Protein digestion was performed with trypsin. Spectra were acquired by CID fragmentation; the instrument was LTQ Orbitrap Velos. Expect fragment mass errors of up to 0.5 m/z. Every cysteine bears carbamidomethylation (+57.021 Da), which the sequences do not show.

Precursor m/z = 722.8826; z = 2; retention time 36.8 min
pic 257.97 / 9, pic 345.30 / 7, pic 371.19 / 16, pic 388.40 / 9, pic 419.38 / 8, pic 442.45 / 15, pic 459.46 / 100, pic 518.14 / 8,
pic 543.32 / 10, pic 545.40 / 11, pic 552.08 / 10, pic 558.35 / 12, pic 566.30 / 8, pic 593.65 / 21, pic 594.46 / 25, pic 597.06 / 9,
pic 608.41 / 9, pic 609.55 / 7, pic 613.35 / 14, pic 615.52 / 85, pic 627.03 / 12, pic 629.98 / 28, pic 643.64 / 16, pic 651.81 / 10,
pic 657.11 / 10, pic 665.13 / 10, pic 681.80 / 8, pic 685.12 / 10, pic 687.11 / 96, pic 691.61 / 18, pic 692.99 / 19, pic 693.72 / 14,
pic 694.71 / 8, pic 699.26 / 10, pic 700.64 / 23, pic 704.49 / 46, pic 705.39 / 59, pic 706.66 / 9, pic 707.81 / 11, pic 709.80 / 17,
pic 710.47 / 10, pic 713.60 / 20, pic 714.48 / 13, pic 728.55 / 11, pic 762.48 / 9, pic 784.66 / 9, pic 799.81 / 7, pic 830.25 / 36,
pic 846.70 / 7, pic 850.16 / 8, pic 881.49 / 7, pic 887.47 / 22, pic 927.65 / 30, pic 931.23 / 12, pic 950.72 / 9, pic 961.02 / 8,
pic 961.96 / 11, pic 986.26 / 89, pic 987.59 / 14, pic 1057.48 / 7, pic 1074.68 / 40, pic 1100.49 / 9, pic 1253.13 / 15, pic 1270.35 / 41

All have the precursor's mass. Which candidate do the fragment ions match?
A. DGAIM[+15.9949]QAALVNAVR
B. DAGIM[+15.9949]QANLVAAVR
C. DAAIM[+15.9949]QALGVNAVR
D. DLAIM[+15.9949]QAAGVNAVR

C: DAAIM[+15.9949]QALGVNAVR.

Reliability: 0.99
Peak annotations:
* 257.97 = b3
* 345.30 = y3
* 371.19 = b4
* 459.46 = y4
* 518.14 = b5
* 558.35 = y5
* 594.46 = y11++
* 615.52 = y6
* 629.98 = y12++
* 699.26 = b7-H2O
* 728.55 = y7
* 830.25 = b8
* 887.47 = b9
* 927.65 = y9
* 986.26 = b10
* 1057.48 = y10-NH3
* 1074.68 = y10
* 1100.49 = b11